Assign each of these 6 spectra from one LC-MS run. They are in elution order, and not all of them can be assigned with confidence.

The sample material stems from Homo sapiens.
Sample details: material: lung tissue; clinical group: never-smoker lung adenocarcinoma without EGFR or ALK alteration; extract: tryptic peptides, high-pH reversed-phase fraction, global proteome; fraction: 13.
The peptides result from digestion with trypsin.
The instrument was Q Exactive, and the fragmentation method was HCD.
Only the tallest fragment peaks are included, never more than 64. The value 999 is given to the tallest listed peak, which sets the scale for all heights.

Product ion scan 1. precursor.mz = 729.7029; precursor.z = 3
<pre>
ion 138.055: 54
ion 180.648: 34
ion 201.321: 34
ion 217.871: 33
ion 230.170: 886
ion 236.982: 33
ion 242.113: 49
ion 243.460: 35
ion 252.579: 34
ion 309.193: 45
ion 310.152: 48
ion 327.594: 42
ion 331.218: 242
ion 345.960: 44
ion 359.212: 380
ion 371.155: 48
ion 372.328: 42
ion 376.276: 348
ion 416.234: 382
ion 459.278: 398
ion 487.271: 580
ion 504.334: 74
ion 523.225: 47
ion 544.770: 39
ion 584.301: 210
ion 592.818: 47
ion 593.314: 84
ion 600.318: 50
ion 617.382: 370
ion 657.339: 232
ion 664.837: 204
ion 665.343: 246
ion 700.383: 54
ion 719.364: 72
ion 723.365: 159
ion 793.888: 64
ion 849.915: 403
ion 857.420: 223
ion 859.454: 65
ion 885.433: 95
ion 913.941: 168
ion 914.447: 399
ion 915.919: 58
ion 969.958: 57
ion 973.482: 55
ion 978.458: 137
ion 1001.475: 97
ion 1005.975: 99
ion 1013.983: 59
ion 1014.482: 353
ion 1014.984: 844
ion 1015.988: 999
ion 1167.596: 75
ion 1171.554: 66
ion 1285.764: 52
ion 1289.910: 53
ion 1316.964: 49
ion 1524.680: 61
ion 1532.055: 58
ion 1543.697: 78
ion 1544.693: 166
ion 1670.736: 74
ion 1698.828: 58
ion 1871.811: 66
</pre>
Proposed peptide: [+229.1629]-EGAP[+15.9949]GAEGSPGRDGSP[+15.9949]GAK[+229.1629]
Confidence in the match: 75%
Other candidates: something else (25%)
Observed mass: 2186.087 Da
Peak labels: 230.17: whole tag, 242.11: int(GAP[+15.9949]), 309.19: y_4 2+, 331.22: a_1, 359.21: b_1, 371.16: int(P[+15.9949]GAE), 376.28: y_1, 416.23: b_2, 459.28: a_3, 487.27: b_3, 504.33: y_3, 600.32: b_4, 617.38: y_4, 657.34: b_5, 857.42: b_7, 914.45: b_8, 973.48: a_9, 1001.48: b_9

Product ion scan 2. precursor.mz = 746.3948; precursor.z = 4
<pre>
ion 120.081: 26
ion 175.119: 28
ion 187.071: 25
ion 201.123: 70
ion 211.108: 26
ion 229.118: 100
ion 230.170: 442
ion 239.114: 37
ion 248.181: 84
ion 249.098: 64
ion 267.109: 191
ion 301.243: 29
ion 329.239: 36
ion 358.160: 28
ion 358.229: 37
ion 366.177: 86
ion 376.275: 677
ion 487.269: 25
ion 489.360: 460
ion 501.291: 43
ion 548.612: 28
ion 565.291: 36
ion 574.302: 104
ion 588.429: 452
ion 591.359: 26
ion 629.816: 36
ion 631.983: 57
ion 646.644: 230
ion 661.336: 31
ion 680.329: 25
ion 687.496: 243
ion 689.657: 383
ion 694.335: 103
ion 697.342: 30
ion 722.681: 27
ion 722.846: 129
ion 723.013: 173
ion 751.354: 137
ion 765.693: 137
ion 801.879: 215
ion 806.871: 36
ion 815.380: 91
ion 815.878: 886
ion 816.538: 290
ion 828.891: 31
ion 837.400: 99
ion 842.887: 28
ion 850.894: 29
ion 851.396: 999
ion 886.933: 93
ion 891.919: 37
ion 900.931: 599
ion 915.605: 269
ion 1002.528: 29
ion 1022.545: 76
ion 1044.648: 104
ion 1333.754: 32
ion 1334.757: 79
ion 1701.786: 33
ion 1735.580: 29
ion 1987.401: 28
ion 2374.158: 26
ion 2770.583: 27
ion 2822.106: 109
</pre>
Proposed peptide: [+229.1629]-VGDRNTEQEEGGEAVHEVEVVIK[+229.1629] as its M+1 isotope
Confidence in the match: 99%
Share of listed intensity explained: 84% | Protein: Coagulation factor X (F10, P00742) | Observed mass: 2981.550 Da (M+1 peak)
Peak labels: 187.07: int(EG), 201.12: int(EV-CO), 211.11: int(EV-H2O), 229.12: int(EV), 230.17: whole tag, 239.11: int(HE-CO), 249.10: int(HE-H2O), 267.11: int(HE), 301.24: a_1, 329.24: b_1, 358.16: int(EVE), 366.18: int(VHE), 376.28: y_1, 489.36: y_2, 501.29: b_3, 565.29: b_8 2+, 588.43: y_3, 591.36: y_8 2+, 629.82: b_9 2+, 646.64: b_16 3+, 687.50: y_4, 689.66: b_17 3+, 694.34: b_10 2+, 722.68: b_18 3+, 722.85: b_11 2+, 723.01: b_18 3+ isotope, 751.35: b_12 2+, 765.69: b_19 3+, 806.87: b_13-H2O 2+, 815.88: b_13 2+, 816.54: y_5, 842.89: b_14-NH3 2+, 851.40: b_14 2+, 891.92: b_15-H2O 2+, 900.93: b_15 2+, 915.61: y_6, 1044.65: y_7, 1701.79: b_14

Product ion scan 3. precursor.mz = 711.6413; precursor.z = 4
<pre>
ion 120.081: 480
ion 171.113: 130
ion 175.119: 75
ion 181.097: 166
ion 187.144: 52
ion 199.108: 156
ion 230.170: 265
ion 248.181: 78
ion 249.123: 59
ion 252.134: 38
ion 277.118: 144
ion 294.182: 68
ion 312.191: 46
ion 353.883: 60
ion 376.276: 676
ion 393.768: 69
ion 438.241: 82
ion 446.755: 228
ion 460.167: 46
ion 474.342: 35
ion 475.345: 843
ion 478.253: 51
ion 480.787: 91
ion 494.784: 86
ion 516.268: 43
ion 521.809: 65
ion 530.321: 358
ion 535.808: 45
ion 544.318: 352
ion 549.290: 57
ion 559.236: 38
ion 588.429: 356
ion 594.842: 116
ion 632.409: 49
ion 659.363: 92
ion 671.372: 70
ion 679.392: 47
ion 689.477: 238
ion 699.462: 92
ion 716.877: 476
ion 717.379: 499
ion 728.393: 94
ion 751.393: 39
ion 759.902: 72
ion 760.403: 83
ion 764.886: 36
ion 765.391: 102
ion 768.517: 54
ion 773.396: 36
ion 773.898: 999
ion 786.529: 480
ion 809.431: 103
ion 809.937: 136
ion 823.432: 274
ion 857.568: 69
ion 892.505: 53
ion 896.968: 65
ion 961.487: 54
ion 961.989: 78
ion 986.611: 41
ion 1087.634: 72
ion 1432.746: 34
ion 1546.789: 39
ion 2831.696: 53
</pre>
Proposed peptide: [+229.1629]-RFVC[+57.0215]M[+15.9949]LVTEDNVFEAPTIVK[+229.1629] as its M+1 isotope
Confidence in the match: 85%
Other candidates: something else (15%)
Share of listed intensity explained: 39% | Protein: CD166 antigen (ALCAM, Q13740) | Observed mass: 2842.536 Da (M+1 peak)
Peak labels: 120.08: imm. F, 230.17: whole tag, 294.18: int(PTI-H2O), 312.19: int(PTI), 376.28: y_1, 393.77: y_5 2+, 460.17: int(TEDN), 475.35: y_2, 588.43: y_3, 632.41: b_3, 689.48: y_4, 768.52: y_5-H2O, 786.53: y_5, 857.57: y_6, 986.61: y_7, 1087.63: b_7-CH4SO, 1432.75: b_10-CH4SO, 1546.79: b_11-CH4SO

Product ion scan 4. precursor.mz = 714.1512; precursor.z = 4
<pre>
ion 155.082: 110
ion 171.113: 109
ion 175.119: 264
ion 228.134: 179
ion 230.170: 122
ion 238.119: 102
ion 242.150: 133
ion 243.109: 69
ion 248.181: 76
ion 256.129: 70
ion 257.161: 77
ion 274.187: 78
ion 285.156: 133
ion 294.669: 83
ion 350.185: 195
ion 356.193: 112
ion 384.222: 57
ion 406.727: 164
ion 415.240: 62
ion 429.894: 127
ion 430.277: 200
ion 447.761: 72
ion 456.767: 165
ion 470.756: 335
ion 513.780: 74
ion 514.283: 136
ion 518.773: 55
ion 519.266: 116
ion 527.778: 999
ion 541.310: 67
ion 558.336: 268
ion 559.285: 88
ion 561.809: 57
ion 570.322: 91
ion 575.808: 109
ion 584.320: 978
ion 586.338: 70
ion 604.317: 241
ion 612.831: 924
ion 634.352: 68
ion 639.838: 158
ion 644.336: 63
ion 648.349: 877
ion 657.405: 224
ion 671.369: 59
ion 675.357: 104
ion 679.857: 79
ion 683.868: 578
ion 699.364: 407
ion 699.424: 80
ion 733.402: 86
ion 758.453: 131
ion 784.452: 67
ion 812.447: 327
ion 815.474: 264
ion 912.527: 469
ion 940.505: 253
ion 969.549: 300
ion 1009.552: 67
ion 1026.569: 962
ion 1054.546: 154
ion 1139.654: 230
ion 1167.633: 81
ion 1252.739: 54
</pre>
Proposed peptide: [+229.1629]-GM[+15.9949]GSGQLQNLGAAVAILGGPGTVQGVVR as its M+1 isotope
Confidence in the match: 85%
Other candidates: something else (15%)
Share of listed intensity explained: 46% | Protein: Copper chaperone for superoxide dismutase (CCS, O14618) | Observed mass: 2852.576 Da (M+1 peak)
Peak labels: 175.12: y_1, 228.13: int(LGG), 230.17: whole tag, 238.12: int(PGT-H2O), 242.15: int(LGA), 256.13: int(PGT), 257.16: y_2-NH3, 274.19: y_2, 285.16: int(NLG), 356.19: int(LQN), 384.22: int(VQGV), 430.28: y_4, 447.76: y_9-H2O 2+, 456.77: y_9 2+, 514.28: b_4-CH4SO, 541.31: y_5-NH3, 558.34: y_5, 657.41: y_6, 699.36: b_6-CH4SO, 758.45: y_7, 812.45: b_7-CH4SO, 815.47: y_8, 912.53: y_9, 940.51: b_8-CH4SO, 969.55: y_10, 1009.55: y_11-NH3, 1026.57: y_11, 1054.55: b_9-CH4SO, 1139.65: y_12, 1167.63: b_10-CH4SO, 1252.74: y_13

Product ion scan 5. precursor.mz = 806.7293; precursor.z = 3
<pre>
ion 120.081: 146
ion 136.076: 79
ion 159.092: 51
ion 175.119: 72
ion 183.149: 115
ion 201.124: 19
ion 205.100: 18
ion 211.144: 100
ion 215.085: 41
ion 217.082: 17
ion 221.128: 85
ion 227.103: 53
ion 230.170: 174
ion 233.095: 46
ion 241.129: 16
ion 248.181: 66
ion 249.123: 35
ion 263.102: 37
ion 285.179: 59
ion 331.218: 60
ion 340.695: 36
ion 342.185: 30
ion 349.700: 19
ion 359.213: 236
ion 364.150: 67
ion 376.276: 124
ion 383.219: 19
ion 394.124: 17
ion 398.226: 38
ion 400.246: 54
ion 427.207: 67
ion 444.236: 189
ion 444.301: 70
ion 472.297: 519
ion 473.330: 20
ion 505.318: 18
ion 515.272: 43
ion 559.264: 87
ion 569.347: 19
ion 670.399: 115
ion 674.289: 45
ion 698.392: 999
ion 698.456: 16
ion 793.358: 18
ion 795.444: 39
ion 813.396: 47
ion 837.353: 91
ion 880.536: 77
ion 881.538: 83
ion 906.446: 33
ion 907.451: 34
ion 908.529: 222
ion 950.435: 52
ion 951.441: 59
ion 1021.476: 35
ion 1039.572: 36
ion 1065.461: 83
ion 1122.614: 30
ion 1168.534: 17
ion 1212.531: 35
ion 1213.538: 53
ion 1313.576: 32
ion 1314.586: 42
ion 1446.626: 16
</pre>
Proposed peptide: [+229.1629]-ELPEPLMTFDLYDDWM[+15.9949]R as its M+2 isotope
Confidence in the match: 85%
Other candidates: [+229.1629]-ELPEPLMTFDLYDDW[+15.9949]MR as its M+2 isotope (5%)
Share of listed intensity explained: 84% | Observed mass: 2417.166 Da (M+2 peak)
Peak labels under the best match: 120.08: imm. F, 136.08: imm. Y, 159.09: imm. W, 175.12: y_1, 183.15: int(LP-CO), 205.10: int(MT-CO), 211.14: int(LP), 215.09: int(MT-H2O), 221.13: int(TF-CO), 227.10: int(PE), 230.17: whole tag, 233.10: int(MT), 249.12: int(TF), 263.10: int(FD), 331.22: a_1, 342.19: int(PLM), 359.21: b_1, 364.15: int(TFD), 394.12: int(YDD), 444.24: y_3-CH4SO, 444.30: a_2, 472.30: b_2, 559.26: y_4-CH4SO, 569.35: b_3, 670.40: a_4, 674.29: y_5-CH4SO, 698.39: b_4, 795.44: b_5, 837.35: y_6-CH4SO, 880.54: a_6, 881.54: a_6 isotope, 908.53: b_6, 950.44: y_7-CH4SO, 951.44: y_7-CH4SO isotope, 1039.57: b_7, 1065.46: y_8-CH4SO, 1122.61: b_8-H2O, 1212.53: y_9-CH4SO, 1213.54: y_9-CH4SO isotope, 1313.58: y_10-CH4SO, 1314.59: y_10-CH4SO isotope

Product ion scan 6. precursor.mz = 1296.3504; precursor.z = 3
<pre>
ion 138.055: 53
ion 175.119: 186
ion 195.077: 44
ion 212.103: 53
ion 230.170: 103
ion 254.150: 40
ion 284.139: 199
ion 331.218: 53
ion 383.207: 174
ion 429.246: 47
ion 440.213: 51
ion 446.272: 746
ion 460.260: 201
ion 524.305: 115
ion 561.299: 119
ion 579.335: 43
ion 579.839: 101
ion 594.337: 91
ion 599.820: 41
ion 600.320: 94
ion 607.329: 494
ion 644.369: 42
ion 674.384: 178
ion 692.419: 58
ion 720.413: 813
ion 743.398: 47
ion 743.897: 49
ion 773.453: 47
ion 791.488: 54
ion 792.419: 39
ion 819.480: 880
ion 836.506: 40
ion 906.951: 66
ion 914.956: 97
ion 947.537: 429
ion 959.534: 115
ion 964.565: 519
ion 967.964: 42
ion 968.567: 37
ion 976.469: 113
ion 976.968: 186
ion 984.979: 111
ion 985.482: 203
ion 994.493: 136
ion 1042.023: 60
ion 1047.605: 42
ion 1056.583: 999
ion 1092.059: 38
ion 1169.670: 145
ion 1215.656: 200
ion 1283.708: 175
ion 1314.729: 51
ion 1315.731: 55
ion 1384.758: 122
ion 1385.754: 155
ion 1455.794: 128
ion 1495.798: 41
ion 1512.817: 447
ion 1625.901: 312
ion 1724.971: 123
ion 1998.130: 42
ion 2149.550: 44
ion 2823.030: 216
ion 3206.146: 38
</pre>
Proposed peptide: [+229.1629]-TEFLVQM[+15.9949]QGVGVDN[+0.9840]DGILVLGATNIPWVLDSAIR
Confidence in the match: 70%
Other candidates: [+229.1629]-TEFLVQM[+15.9949]Q[+0.9840]GVGVDNDGILVLGATNIPWVLDSAIR (15%); [+229.1629]-TEFLVQM[+15.9949]QGVGVDNDGILVLGATNIPWVLDSAIR as its M+1 isotope (5%)
Protein: Vacuolar protein sorting-associated protein 4B (VPS4B, O75351) | Observed mass: 3886.029 Da
Peak labels under the best match: 175.12: y_1, 230.17: whole tag, 284.14: int(PW), 331.22: b_1, 383.21: int(PWV), 429.25: y_4-NH3, 446.27: y_4, 460.26: b_2, 561.30: y_5, 579.34: a_3, 607.33: b_3, 674.38: y_6, 692.42: a_4, 720.41: b_4, 773.45: y_7, 791.49: a_5, 819.48: b_5, 947.54: b_6, 959.53: y_8, 1056.58: y_9, 1169.67: y_10, 1215.66: b_9-CH4SO, 1283.71: y_11, 1314.73: b_10-CH4SO, 1315.73: b_10-CH4SO isotope, 1384.76: y_12, 1385.75: y_12 isotope, 1455.79: y_13, 1495.80: y_14-NH3, 1512.82: y_14, 1625.90: y_15, 1724.97: y_16